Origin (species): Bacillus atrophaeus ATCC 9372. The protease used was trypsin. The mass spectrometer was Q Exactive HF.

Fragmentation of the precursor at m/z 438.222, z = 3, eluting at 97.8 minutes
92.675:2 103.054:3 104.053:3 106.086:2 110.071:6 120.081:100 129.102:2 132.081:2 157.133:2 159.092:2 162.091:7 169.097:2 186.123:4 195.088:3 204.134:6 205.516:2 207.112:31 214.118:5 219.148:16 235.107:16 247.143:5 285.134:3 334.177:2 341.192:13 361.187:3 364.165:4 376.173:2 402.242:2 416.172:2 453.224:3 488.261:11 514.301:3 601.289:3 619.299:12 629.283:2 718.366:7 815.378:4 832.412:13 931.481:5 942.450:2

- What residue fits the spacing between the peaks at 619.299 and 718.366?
  The gap amounts to 99.067; the matching residue is valine (V) at residue mass 99.068.

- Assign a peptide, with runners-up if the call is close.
  FSFVNVMFHGK
Assignment confidence: 0.99

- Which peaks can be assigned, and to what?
  immonium M (104.053) | immonium H (110.071) | immonium F (120.081) | y1-H2O (129.102) | y2-H2O (186.123) | internal HG (195.088) | y2 (204.134) | a2 (207.112) | internal VN (214.118) | internal FV-CO (219.148) | b2 (235.107) | internal FV (247.143) | internal FH (285.134) | internal SFV (334.177) | y3 (341.192) | internal FVN (361.187) | b3-H2O (364.165) | internal MFH (416.172) | y4 (488.261) | y5 (619.299) | y6 (718.366) | y7-NH3 (815.378) | y7 (832.412) | y8 (931.481)